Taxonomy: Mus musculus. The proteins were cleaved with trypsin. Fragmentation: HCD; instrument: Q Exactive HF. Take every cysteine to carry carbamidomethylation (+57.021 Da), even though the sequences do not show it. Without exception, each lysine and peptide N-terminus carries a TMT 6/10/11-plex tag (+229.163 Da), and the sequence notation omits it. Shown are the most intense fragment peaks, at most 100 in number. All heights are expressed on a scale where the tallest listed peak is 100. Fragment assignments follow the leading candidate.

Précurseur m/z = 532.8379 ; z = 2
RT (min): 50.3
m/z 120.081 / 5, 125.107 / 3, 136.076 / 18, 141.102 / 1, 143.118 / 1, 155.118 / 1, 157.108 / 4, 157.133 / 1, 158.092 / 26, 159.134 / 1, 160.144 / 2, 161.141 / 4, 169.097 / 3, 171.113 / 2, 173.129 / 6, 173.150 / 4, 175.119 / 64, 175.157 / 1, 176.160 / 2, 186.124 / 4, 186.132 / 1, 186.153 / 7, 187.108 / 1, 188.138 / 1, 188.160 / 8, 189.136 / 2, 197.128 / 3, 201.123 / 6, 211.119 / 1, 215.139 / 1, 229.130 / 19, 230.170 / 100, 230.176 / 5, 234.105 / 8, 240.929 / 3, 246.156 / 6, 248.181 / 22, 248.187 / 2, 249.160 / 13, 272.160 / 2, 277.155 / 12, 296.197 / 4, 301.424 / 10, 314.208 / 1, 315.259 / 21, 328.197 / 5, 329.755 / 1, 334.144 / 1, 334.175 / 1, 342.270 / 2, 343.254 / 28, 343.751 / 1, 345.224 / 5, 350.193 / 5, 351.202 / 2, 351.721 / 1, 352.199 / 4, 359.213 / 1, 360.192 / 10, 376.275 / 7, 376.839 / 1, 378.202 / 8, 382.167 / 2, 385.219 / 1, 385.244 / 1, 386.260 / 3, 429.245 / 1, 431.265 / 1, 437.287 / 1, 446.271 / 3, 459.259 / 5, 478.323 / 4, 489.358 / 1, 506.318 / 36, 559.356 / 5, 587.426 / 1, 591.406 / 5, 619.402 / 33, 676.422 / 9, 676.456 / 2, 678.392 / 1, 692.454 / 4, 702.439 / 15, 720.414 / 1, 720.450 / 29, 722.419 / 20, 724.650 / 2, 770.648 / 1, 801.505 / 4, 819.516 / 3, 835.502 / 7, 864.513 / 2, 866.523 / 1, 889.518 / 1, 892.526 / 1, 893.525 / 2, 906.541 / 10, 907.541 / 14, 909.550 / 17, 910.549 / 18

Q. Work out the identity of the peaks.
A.
- 175.119: y1
- 246.156: y2
- 345.224: y3
- 446.271: y4
- 559.356: y5
- 722.419: y6
- 343.254: b1
- 506.318: b2
- 619.402: b3
- 720.450: b4
- 819.516: b5
- 157.108: y1-18
- 158.092: y1-17
- 229.130: y2-17
- 328.197: y3-17
- 429.245: y4-17
- 702.439: b4-18
- 801.505: b5-18
- 315.259: a1
- 478.323: a2
- 591.406: a3
- 692.454: a4
- 143.118: internal-VA-28
- 171.113: internal-VA
- 173.129: internal-TV-28
- 197.128: internal-LT-18
- 201.123: internal-TV
- 215.139: internal-LT
- 249.160: internal-YL-28
- 272.160: internal-TVA
- 277.155: internal-YL
- 296.197: internal-LTV-18
- 314.208: internal-LTV
- 360.192: internal-YLT-18
- 378.202: internal-YLT
- 385.244: internal-LTVA
- 136.076: imm. Y
- 230.170: intact tag

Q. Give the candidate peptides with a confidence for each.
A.
1) IYLTVAR | 0.85
2) LYLTVAR | 0.10
The sequence fits with Ile and with Leu.

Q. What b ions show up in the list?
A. b1, b2, b3, b4 and b5.